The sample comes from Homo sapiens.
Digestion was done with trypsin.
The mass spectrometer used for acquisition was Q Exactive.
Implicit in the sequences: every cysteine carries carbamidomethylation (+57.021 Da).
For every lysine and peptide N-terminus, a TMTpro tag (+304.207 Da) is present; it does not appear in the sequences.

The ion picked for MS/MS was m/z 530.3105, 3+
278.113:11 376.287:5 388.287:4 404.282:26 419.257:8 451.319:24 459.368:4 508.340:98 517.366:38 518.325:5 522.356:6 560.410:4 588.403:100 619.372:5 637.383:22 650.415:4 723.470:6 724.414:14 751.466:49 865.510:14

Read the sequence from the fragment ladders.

For precursor m/z 530.3105 and charge 3+: neutral mass 1587.910 Da.

y ions in order from the C-terminus, measured from water plus a proton (19.018):
y1 451.319: +432.301 = K(+304.21)
y2 508.340: +57.021 = G
y3 637.383: +129.043 = E
y4 724.414: +87.031 = S
The gap from the last y ion to the whole peptide (MH+) is 864.50, which corresponds to a gap, left open

b ions read from the N-terminal end; the starting point is a proton (1.007):
b1 404.282: +403.275 = V with the terminal +304.21
b2 517.366: +113.084 = L/I
b3 588.403: +71.037 = A
b4 751.466: +163.063 = Y
b5 865.510: +114.044 = N

VIAYNSEGK, calculated mass 1587.912 Da, is the peptide that was matched. The masses do not tell L from I, so that choice is not read from the ladders.

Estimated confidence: 0.99
Annotated peaks: 451.32 [y1+] | 508.34 [y2+] | 637.38 [y3+] | 724.41 [y4+] | 404.28 [b1+] | 517.37 [b2+] | 588.40 [b3+] | 751.47 [b4+] | 865.51 [b5+] | 619.37 [y3-H2O+] | 376.29 [a1+] | 560.41 [a3+] | 723.47 [a4+] | 278.11 [YN internal]